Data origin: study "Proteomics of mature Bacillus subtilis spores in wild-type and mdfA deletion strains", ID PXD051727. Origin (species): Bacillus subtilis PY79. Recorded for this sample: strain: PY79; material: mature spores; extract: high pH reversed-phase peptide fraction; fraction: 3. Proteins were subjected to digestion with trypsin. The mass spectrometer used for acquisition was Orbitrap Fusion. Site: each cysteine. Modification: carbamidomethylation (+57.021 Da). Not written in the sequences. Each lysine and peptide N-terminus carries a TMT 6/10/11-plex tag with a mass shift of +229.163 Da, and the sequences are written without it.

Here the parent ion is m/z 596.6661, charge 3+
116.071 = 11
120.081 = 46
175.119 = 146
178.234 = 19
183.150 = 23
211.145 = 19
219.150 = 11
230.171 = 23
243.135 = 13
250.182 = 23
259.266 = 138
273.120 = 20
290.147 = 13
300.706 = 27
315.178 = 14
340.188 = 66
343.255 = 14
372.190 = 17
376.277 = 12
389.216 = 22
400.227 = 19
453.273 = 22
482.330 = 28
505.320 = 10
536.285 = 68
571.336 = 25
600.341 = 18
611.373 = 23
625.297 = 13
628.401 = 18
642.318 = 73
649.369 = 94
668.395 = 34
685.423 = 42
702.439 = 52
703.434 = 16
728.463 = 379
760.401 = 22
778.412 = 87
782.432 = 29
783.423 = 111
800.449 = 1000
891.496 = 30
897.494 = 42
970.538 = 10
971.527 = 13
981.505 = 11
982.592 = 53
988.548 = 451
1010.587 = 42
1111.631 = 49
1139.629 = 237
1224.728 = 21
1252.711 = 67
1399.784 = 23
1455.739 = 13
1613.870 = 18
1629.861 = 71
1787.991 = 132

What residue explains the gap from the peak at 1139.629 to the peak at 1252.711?
The residue matching the gap of 113.082 is leucine or isoleucine (L/I), residue mass 113.084.

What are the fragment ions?
120.08,imm(F)
175.12,y1
183.15,int. PL-CO
211.15,int. PL
230.17,tag ion
243.14,int. LE
250.18,b2²⁺
273.12,y2-NH3
290.15,y2
340.19,int. PLE
343.26,b1
372.19,y3-NH3
389.22,y3
453.27,int. PLEI
482.33,b2-NH3
536.29,y4
600.34,int. PLEIF
611.37,b3-NH3
628.40,b3
649.37,y5
668.40,b4-NH3
685.42,b4
760.40,y6-H2O
778.41,y6
782.43,b5-H2O
783.42,b5-NH3
800.45,b5
891.50,y7
897.49,b6
970.54,y8-H2O
971.53,y8-NH3
982.59,a7
988.55,y8
1010.59,b7
1111.63,a8
1139.63,b8
1252.71,b9
1399.78,b10
1613.87,b12
1787.99,precursor

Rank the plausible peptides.
IREGDPLEIFVDR 0.99

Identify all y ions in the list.
y1, y2, y3, y4, y5, y6, y7 and y8.

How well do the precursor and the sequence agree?
The deviation from the calculated m/z of 596.6666 is -0.9 ppm.

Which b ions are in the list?
b1, b2, b3, b4, b5, b6, b7, b8, b9, b10 and b12.